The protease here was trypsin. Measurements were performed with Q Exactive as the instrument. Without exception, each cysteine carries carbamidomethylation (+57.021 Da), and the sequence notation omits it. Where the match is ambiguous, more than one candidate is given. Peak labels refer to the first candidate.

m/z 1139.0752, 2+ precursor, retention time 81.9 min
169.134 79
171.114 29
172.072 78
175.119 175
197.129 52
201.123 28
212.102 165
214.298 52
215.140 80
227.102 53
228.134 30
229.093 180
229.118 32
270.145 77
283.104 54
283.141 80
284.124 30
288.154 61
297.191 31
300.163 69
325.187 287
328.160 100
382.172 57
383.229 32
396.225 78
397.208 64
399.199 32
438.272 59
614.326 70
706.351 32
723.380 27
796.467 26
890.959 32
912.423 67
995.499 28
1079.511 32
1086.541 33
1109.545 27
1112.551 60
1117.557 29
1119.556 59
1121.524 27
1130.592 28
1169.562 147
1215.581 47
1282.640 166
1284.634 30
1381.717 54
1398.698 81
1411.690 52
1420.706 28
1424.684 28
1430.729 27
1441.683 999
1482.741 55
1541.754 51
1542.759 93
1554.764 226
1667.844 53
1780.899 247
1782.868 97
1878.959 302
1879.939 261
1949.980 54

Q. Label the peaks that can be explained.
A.
* 1441.683 = y11
* 1878.959 = y15
* 325.187 = int. PNI
* 1554.764 = y12
* 229.093 = b3
* 175.119 = y1
* 212.102 = int. PN
* 328.160 = b4
* 283.141 = int. APN
* 396.225 = int. APNI
* 172.072 = b2
* 614.326 = y4
* 300.163 = a4
* 438.272 = int. PNII
* 382.172 = b5-NH3
* 1949.980 = y16
* 227.102 = int. PE
* 1667.844 = y13
* 1215.581 = y9
* 1086.541 = y8
* 706.351 = b8-NH3
* 399.199 = b5
* 228.134 = int. NI
* 171.114 = int. VA
* 723.380 = b8

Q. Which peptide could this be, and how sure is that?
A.
1. NGGVAPNIIPEETELEYYLR - firm, 99%